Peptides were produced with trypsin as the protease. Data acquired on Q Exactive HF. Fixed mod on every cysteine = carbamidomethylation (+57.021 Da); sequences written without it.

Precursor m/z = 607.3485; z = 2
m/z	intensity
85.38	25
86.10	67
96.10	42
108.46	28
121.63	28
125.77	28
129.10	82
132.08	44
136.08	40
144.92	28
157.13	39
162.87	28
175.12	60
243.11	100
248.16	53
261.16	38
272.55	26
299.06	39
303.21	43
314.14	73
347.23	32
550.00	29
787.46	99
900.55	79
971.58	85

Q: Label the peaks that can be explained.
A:
m/z 175.12: y1+ +R
m/z 303.21: y2+ +K
m/z 787.46: y6+
m/z 900.55: y7+ +I
m/z 971.58: y8+ +A
m/z 243.11: b2+ +NQ
m/z 314.14: b3+ +A
m/z 86.10: imm(L/I)

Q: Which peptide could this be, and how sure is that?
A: NQAIEIIEKR
Match confidence: 99%
Runners-up: nothing close